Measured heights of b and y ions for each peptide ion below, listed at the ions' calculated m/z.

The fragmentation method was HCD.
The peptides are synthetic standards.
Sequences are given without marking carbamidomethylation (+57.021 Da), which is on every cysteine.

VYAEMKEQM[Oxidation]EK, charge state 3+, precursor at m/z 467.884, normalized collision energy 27
147.113 : 4 y1
263.139 : 10 b2
276.155 : 1 y2
334.176 : 2 b3
404.697 : 4 y6++
423.191 : 1 y3
470.217 : 18 y7++
534.739 : 9 y8++
551.249 : 3 y4
570.257 : 100 y9++
651.789 : 71 y10++
680.292 : 9 y5
808.387 : 9 y6
939.427 : 7 y7
1068.470 : 2 y8

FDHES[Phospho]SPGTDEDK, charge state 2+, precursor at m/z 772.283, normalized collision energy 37
147.113 : 33 y1
262.140 : 49 y2
263.103 : 4 b2
391.182 : 21 y3
400.162 : 82 b3
506.209 : 22 y4
529.204 : 46 b4
607.257 : 15 y5
641.235 : 14 y11++
664.278 : 13 y6
698.749 : 3 y12++
761.331 : 100 y7
848.363 : 3 y8
1015.362 : 3 y9
1281.463 : 7 y11

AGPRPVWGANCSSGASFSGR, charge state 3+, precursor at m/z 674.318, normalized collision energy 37
129.066 : 12 b2
175.119 : 18 y1
226.119 : 20 b3
232.140 : 9 y2
240.140 : 14 b5++
319.172 : 16 y3
382.220 : 20 b4
411.224 : 21 b8++
446.743 : 7 b9++
466.241 : 21 y4
503.764 : 8 b10++
553.273 : 53 y5
578.341 : 40 b6
583.780 : 12 b11++
624.310 : 26 y6
681.331 : 73 y7
764.420 : 35 b7
768.363 : 100 y8
821.442 : 50 b8
855.396 : 76 y9
892.479 : 57 b9
1006.522 : 35 b10
1015.426 : 21 y10
1129.469 : 17 y11

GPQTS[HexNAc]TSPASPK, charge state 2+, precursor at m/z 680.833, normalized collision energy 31
155.081 : 34 b2
244.166 : 80 y2
283.140 : 26 b3
384.188 : 36 b4
499.287 : 94 y5
687.367 : 96 y7
977.479 : 91 y8
1078.526 : 100 y9